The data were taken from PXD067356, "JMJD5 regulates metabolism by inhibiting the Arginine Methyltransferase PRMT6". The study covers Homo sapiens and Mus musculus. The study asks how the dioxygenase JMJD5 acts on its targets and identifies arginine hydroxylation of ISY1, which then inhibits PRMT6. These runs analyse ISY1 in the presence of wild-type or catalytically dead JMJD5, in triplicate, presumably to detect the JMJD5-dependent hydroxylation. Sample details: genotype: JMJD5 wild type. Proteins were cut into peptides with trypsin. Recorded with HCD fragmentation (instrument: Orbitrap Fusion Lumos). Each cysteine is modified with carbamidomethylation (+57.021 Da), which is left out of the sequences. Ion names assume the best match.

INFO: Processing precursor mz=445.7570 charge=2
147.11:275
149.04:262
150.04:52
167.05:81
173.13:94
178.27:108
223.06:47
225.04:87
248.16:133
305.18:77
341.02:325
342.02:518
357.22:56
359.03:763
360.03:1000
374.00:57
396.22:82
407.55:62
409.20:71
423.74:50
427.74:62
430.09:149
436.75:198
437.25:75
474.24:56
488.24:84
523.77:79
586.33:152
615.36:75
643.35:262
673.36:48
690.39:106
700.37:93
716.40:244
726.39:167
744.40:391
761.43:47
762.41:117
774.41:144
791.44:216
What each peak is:
- 147.11: y1
- 248.16: y2
- 305.18: y3
- 690.39: y6
- 791.44: y7
- 396.22: y7(2+)
- 357.22: b3
- 586.33: b5
- 643.35: b6
- 744.40: b7
- 673.36: y6-NH3
- 774.41: y7-NH3
- 726.39: b7-H2O
- 173.13: a2
- 615.36: a6
- 716.40: a7
- 436.75: precursor-H2O(2+)
- 437.25: precursor-NH3(2+)
Call: VTRTQGTK
How sure: very strong
Elemental formula: C36H67N13O13
Precursor mass error: +1.5 ppm
Backbone bonds with an ion: 6 of 7
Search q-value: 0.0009
Precursor neutral mass: 889.499 Da
Residues the ladder does not order: T4-Q5